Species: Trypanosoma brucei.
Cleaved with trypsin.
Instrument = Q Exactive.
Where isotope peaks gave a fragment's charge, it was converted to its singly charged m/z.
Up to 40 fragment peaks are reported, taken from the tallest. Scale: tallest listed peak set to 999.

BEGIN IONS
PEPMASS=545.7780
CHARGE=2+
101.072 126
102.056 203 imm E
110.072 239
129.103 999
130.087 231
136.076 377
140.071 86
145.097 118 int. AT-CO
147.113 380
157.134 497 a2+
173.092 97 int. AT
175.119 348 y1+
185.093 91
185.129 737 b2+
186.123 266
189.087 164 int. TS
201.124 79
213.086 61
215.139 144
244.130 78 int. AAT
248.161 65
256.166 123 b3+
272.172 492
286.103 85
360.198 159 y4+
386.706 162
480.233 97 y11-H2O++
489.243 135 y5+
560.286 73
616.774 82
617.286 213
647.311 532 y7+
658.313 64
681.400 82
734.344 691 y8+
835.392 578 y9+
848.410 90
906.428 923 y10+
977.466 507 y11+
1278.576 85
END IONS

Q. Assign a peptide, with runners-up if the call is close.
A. IAATSSAEGGAR (99%)

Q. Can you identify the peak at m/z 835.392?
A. The peak at m/z 835.392 is assigned to y9+, which represents the last 9 residues (TSSAEGGAR), charge 1+.

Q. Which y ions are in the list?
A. y1, y4, y5, y7, y8, y9, y10 and y11.